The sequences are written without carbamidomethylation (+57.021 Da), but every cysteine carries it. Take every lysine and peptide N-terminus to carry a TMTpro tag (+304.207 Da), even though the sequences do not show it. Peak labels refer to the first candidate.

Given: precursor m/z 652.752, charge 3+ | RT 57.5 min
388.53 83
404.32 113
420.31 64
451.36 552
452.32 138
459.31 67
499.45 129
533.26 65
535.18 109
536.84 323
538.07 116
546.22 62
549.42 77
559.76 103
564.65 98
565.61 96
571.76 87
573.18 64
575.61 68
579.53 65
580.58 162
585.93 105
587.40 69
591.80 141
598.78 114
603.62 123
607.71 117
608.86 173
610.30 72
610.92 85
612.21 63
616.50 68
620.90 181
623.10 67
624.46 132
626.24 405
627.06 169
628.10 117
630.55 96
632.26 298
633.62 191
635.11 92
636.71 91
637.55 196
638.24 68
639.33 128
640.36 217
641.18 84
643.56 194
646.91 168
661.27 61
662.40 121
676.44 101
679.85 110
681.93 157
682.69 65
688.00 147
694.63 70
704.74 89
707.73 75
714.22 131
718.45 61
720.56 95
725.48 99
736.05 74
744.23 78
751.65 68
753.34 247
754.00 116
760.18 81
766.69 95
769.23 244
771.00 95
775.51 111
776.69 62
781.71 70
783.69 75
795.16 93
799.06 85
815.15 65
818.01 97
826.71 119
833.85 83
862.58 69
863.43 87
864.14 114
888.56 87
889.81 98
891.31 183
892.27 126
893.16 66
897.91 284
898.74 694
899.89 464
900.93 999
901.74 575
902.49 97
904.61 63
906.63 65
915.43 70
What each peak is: 451.36 y1 +K | 704.74 y7++ | 769.23 y8++ +E | 420.31 b1 +D | 549.42 b2 +E | 662.40 b3 +I | 775.51 b4 +L | 888.56 b5 +L | 452.32 y1 isotope | 776.69 b4 isotope
Possible peptides:
- DEILLANKK - 90%
Mods: only the fixed ones | Explained intensity: 11% | Bond coverage: 6 of 8 | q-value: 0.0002 | From protein: Delta-1-pyrroline-5-carboxylate synthase (ALDH18A1, P54886) | Position in protein: 401-409 | Order not fixed by the main ion series: A6-K8

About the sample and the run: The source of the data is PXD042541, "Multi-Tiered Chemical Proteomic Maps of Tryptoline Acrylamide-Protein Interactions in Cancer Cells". Organism: Homo sapiens. Sample conditions: strain: Ramos; material: cells. The digest was prepared with trypsin. Note that fragmentation was by CID. The fragment scans are low resolution (about ±0.5 m/z).